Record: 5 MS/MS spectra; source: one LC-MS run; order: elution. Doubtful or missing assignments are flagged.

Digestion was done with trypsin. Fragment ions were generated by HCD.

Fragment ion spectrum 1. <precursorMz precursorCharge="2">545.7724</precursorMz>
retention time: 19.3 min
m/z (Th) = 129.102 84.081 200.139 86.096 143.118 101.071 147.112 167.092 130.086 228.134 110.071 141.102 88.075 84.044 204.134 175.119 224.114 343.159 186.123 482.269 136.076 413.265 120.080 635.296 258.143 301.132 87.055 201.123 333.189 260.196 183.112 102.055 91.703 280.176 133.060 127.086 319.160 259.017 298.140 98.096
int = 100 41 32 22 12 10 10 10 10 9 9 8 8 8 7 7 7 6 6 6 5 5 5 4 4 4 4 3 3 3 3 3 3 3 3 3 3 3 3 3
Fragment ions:
- 84.04: Q-NH3 immonium
- 84.08: K-NH3 immonium
- 86.10: L/I immonium
- 101.07: Q immonium
- 129.10: a1
- 130.09: y1-NH3
- 147.11: y1
- 183.11: internal IS-H2O
- 200.14: a2
- 201.12: internal IS
- 228.13: b2
- 258.14: y2-NH3
- 343.16: b3
- 635.30: y6
Best candidate: [Carbamidomethyl]-VADISGDTQK [40%]
Neutral mass: 1089.530 Da

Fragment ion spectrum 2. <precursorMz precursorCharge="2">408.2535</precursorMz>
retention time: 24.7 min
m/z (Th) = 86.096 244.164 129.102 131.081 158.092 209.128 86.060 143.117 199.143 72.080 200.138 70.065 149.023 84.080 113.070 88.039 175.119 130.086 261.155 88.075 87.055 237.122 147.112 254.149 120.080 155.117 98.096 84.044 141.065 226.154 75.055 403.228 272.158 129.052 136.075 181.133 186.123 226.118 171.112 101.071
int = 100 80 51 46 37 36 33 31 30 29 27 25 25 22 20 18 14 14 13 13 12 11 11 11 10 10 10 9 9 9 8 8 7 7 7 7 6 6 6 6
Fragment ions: nothing assigned
Best candidate: none found
Neutral mass: 814.492 Da

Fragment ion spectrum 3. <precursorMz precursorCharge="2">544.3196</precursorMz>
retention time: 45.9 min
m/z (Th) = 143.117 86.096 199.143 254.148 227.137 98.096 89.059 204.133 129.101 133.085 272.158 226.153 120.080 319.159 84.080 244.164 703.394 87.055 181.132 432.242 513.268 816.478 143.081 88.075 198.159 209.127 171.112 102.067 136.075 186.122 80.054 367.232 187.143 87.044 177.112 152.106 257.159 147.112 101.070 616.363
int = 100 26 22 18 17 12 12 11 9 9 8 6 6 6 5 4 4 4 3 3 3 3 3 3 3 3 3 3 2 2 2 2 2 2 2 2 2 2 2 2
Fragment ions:
- 84.08: K-NH3 immonium
- 86.10: L/I immonium
- 129.10: y1-H2O
- 143.12: a1
- 147.11: y1
- 171.11: b1
- 186.12: y2-H2O
- 204.13: y2
- 244.16: a2
- 254.15: b2-H2O
- 272.16: b2
- 319.16: y3
- 367.23: b3-H2O
- 432.24: y4
- 616.36: y6
- 703.39: y7
- 816.48: y8
Best candidate: [Carbamidomethyl]-LTLSALLDGK [70%]; alternatively [Carbamidomethyl]-LTLSALIDGK [20%]
Neutral mass: 1086.625 Da

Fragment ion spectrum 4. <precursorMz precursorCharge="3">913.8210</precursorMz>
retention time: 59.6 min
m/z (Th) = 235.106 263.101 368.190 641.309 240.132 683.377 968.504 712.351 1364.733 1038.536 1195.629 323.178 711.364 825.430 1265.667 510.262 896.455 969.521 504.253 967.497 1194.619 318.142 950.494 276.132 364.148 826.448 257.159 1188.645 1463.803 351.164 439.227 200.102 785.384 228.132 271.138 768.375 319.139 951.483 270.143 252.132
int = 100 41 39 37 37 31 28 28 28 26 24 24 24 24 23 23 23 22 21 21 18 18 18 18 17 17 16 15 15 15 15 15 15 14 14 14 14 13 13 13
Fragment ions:
- 200.10: internal AQ
- 228.13: internal VAG
- 235.11: a2
- 240.13: internal PAA
- 252.13: internal TPA-H2O
- 257.16: internal QK
- 263.10: b2
- 270.14: internal TPA
- 271.14: internal AAQ
- 276.13: internal FQ
- 319.14: y2
- 323.18: internal H[Carbamidomethyl]K
- 364.15: b3
- 368.19: internal PAAQ
- 439.23: internal PAAQA
- 510.26: internal PAAQAA
- 641.31: y4
- 712.35: y5
- 825.43: y6
- 826.45: y24^3
- 896.46: y7
- 967.50: y8
- 969.52: y18^2
- 1038.54: y9
- 1188.65: y23^2
- 1194.62: y11
- 1195.63: y11 M+1
- 1265.67: y12
- 1364.73: y13
- 1463.80: y14
Best candidate: DFTPAAQAAFQKVVAGVAAALAH[Carbamidomethyl]KYH [35%]; alternatively DFTPAAQAAFQKVVAGVAAALAHK[Carbamidomethyl]YH [30%]; alternatively DFTPAAQAAFQKVVAGVAAALAHKYH[Carbamidomethyl] [10%]
Neutral mass: 2738.441 Da

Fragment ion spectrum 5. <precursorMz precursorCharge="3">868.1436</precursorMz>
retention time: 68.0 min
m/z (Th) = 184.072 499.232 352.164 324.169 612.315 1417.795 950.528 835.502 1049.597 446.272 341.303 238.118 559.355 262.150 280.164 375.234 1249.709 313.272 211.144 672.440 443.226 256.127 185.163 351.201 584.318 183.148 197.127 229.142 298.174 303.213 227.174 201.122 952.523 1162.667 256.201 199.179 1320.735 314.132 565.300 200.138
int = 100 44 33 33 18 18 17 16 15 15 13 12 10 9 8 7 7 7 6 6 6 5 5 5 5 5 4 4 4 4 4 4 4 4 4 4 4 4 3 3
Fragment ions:
- 183.15: internal IP-CO
- 199.18: internal LL-CO
- 201.12: internal LS
- 211.14: internal IP
- 227.17: internal LL
- 238.12: internal PAS-H2O
- 256.13: internal PAS
- 262.15: y2
- 280.16: internal PLS-H2O
- 298.17: internal PLS
- 324.17: a2
- 352.16: b2
- 375.23: y3
- 446.27: y4
- 499.23: b3
- 559.36: y5
- 584.32: a4
- 612.32: b4
- 672.44: y6
- 835.50: y7
- 950.53: y8
- 1049.60: y9
- 1162.67: y10
- 1249.71: y11
- 1320.74: y12
- 1417.80: y13
Best candidate: [Carbamidomethyl]-FFFIPLSYLPASLVDYLLAISR [40%]
Neutral mass: 2601.409 Da